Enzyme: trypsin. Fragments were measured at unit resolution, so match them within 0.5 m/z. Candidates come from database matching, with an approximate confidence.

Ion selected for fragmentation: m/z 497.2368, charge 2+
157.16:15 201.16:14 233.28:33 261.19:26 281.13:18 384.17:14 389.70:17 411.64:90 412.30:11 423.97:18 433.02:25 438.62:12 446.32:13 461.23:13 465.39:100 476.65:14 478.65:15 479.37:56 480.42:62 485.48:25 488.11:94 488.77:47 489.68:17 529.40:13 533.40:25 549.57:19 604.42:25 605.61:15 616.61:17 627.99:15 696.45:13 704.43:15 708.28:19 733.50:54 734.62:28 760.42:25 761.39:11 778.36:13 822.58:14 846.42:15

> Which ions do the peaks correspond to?
* 446.32 = y4
* 533.40 = y5
* 604.42 = y6
* 733.50 = y7
* 846.42 = y8
* 423.97 = y8++
* 261.19 = b2
* 461.23 = b4
* 704.43 = b7
* 157.16 = y1-H2O
* 233.28 = a2
* 488.11 = precursor-H2O++
* 734.62 = y7 iso1

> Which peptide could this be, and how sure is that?
M(+15.99)IEASGVDR - very strong

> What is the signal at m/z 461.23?
The ion b4 gives the peak at m/z 461.23; it corresponds to the first 4 residues (MIEA), charge 1+.

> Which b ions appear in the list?
b2, b4 and b7.